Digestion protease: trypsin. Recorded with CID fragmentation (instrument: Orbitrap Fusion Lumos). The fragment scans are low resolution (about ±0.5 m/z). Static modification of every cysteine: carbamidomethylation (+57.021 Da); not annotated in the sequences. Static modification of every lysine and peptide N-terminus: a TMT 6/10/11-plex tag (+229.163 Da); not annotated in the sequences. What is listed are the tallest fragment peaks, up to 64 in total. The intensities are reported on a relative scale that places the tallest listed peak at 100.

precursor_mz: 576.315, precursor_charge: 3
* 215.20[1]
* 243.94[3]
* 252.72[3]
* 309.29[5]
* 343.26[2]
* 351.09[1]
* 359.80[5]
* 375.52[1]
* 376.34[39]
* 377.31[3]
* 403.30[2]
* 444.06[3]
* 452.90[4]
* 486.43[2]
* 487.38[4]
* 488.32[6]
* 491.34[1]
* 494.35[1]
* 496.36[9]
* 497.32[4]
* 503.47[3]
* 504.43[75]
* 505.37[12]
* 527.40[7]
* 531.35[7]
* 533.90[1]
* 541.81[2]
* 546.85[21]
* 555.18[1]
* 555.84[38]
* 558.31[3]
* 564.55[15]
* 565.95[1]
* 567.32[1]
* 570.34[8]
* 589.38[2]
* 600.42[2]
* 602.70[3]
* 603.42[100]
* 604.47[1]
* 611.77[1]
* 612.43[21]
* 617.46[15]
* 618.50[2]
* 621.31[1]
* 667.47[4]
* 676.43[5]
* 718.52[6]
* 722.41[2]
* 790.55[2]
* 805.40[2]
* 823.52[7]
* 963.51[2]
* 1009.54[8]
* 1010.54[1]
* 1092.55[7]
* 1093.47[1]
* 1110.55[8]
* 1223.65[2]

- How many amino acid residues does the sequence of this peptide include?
  A total of 10 residues.

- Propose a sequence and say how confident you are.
  #1 EMMTTWTLQK: 99%

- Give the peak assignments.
  b8-H2O++ or b3-H2O (603.42) | y2 (504.43) | y1 (376.34) | b7++ (555.84) | b7-H2O++ (546.85) | b8++ (612.43) | y3 (617.46) | b6-H2O++ (496.36) | prec-H2O+++ (570.34) | b6 (1009.54) | b7 (1110.55) | b5 (823.52) | b7-H2O (1092.55) | y4 (718.52) | y4++ (359.80) | y3++ (309.29) | y2-NH3 (487.38) | b9-H2O++ (667.47) | y5++ (452.90) | y2++ (252.72) | y6++ (503.47) | y1 M+1 (377.31) | b5-H2O++ (403.30) | b4 (722.41) | y3 M+1 (618.50) | b8 (1223.65) | b6 M+1 (1010.54) | b7-H2O M+1 (1093.47)

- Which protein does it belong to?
  Endoplasmic reticulum aminopeptidase 2 (ERAP2, Q6P179), residues 536 to 545.